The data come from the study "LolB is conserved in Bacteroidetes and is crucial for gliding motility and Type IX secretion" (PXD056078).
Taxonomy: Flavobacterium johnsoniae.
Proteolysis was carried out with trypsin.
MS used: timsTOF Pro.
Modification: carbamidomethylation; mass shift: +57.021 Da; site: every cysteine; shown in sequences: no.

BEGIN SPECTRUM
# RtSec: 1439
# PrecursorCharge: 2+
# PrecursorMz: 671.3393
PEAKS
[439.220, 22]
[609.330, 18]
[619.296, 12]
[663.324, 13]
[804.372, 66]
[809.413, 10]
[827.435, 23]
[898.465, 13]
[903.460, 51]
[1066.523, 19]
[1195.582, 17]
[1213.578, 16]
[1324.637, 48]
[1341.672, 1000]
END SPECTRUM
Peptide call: KGEEAAFAVYEK (strong)
Modified residues: none
Elemental formula: C61H92N14O20
Precursor error: +2.1 ppm
Cleavages seen: 7 of 11
Measured neutral mass: 1340.664 Da
Order not shown by the fragments: G2-E4, A6-F7, A8-V9
Fragment matches: prec at 1341.67 | b9 at 903.46 | y7 at 827.44 | y3 at 439.22 | b10 at 1066.52 | y5 at 609.33 | b11 at 1195.58 | y11 at 1213.58 | y8 at 898.47 | y7-18 at 809.41